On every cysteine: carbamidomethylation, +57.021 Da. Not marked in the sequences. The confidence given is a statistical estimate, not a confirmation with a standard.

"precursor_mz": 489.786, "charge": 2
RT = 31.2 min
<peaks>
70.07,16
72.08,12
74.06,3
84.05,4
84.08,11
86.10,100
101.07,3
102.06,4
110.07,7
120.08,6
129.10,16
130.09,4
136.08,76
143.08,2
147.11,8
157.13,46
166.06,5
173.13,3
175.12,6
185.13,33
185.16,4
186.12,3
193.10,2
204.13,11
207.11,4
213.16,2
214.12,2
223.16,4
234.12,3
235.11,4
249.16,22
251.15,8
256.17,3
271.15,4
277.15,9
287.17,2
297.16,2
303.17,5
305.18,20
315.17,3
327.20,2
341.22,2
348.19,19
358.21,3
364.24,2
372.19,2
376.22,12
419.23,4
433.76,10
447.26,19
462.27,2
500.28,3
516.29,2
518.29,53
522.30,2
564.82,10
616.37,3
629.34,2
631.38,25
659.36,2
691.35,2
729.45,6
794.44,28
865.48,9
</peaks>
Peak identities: y(1) +K at 147.11 | y(2) +G at 204.13 | y(3) +T at 305.18 | y(4) +A at 376.22 | y(5) +A at 447.26 | y(6) +A at 518.29 | y(7) +L at 631.38 | y(8) +Y at 794.44 | y(9) +A at 865.48 | b(2) +LA at 185.13 | b(3) +Y at 348.19 | y(1)-H2O at 129.10 | y(1)-NH3 at 130.09 | y(2)-H2O at 186.12 | y(3)-H2O at 287.17 | y(4)-H2O at 358.21 | y(6)-H2O at 500.28 | a(2) at 157.13 | int. AA at 143.08 | int. AY-CO at 207.11 | int. AAA at 214.12 | int. AY at 235.11 | int. YL-CO at 249.16 | int. LAA at 256.17 | int. YL at 277.15 | int. AAAT at 315.17 | int. LAAA at 327.20 | int. AYLA at 419.23 | imm(T) at 74.06 | imm(K-NH3) at 84.08 | imm(L/I) at 86.10 | imm(Y) at 136.08
Assignment: LAYLAAATGK
Match probability: 99%
Matched intensity: 79%; Backbone bonds with an ion: 9 of 9; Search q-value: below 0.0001; Order taken from the database: none

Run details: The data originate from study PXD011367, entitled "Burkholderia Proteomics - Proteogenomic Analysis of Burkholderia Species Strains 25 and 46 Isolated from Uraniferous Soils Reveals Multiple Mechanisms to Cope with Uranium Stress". Sampled organism(s): Burkholderia sp. H5.7(2011). Sample details: strain: SRS-46; genome: SAMN08567954; material: cells; treatment: uranyl nitrate; dose: 1000 µM uranium; time: 1 day; medium: 4 M medium with 0.04% yeast extract. The peptides result from digestion with trypsin. Instrument | Q Exactive.